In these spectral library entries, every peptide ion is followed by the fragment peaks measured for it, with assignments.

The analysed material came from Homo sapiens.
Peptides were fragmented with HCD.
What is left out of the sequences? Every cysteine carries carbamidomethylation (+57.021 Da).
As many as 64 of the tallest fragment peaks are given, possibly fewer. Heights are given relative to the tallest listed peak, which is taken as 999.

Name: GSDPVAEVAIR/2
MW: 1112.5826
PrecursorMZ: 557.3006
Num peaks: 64
110.072 42
120.081 39
127.051 95 b2-H2O+
129.103 95
130.087 30
136.076 44
141.103 21
145.061 21 b2+
147.113 24
158.093 26 y1-NH3+
169.134 391 internal PV-CO
170.093 27
171.114 26 internal VA
173.129 25
175.120 170 y1+
185.057 33
185.092 48 internal DP-CO
196.061 22
197.129 230 internal PV
199.181 40
201.124 86 internal EV-CO
211.145 34
213.088 55 internal DP
215.140 44
225.124 21
229.118 65 internal EV
242.078 116 b3-H2O+
260.089 25 b3+
268.167 56 internal PVA
271.177 35 y2-NH3+
283.141 21
284.169 27
288.204 49 y2+
294.145 22
300.156 40 internal VAE
312.157 58 internal DPV
342.212 32 y3-NH3+
347.230 21
353.183 21
357.141 28 b4+
359.242 112 y3+
371.194 24 internal AEVA
397.210 29 internal PVAE
427.760 157 y8++
446.267 23
457.275 39
458.311 253 y4+
561.301 27
569.343 24 y5-H2O+
583.319 27
587.354 276 y5+
607.328 25
607.826 37
621.287 25
632.338 31
658.391 999 y6+
664.368 34
668.409 33
706.355 21
720.411 26
720.907 43
734.347 36
757.461 254 y7+
854.514 222 y8+
Est. probability: 99%

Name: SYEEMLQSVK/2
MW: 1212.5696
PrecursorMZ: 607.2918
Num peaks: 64
120.081 39
129.102 34 y1-H2O+
130.086 37 y1-NH3+
136.076 132 imm Y
136.084 13
147.113 116 y1+
159.065 25
167.082 22
173.128 13
178.086 68
185.092 25
201.124 20
204.134 18
213.989 14
215.140 15
221.084 32
223.108 999 a2+
225.043 22
239.095 59
241.082 14 internal EE-H2O
244.409 13
246.181 26 y2+
250.988 14
251.103 212 b2+
259.093 25 internal EE
263.143 13
266.151 19
284.162 18
289.772 13
293.113 14 internal YE
295.104 34
301.187 394
313.025 33
333.213 131 y3+
350.527 14
351.132 26
369.142 34
372.119 19
380.146 58 b3+
390.134 21 internal EEM
400.257 65
409.235 17
443.265 20 y4-H2O+
444.246 18 y4-NH3+
458.224 18
461.272 66 y4+
468.208 24
470.240 18
471.292 17
472.290 19
485.209 17
491.174 20 b4-H2O+
506.788 29
509.191 18 b4+
542.334 34
574.357 124 y5+
705.398 93 y6+
728.412 137
817.458 69
834.438 195 y7+
927.465 23
945.478 32 y8-H2O+
963.479 354 y8+
997.419 21
Est. probability: 99%